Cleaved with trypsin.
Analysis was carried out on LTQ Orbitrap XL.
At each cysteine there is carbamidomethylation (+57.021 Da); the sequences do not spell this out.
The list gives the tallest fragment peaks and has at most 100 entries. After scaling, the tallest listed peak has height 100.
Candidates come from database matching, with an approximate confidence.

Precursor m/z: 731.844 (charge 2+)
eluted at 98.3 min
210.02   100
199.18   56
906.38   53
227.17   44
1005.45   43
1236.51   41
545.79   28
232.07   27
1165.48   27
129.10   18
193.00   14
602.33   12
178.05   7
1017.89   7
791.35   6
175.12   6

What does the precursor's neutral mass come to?
1461.673 Da, found by subtracting 1.00728 from the m/z and multiplying the difference by 2.

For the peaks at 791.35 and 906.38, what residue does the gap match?
The step is 115.03; aspartate (D) has residue mass 115.03 and matches it.

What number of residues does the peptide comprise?
A total of 13 residues.

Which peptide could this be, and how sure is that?
1. LLACVDDDDTVAR, probability 0.99

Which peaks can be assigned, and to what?
- y1 +R, 175.12
- y7, 791.35
- y8 +D, 906.38
- y9 +V, 1005.45
- y10 +C, 1165.48
- y11 +A, 1236.51
- b2 +LL, 227.17
- a2, 199.18
- int(AC), 232.07

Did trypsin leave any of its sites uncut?
Zero.

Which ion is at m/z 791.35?
m/z 791.35 is assigned as y7, that is, the last 7 residues (DDDTVAR), charge 1+.

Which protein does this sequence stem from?
cyclic-guanylate-specific phosphodiesterase (PP_0672, Q88Q26), residues 906 to 918.

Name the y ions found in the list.
y1, y7, y8, y9, y10 and y11.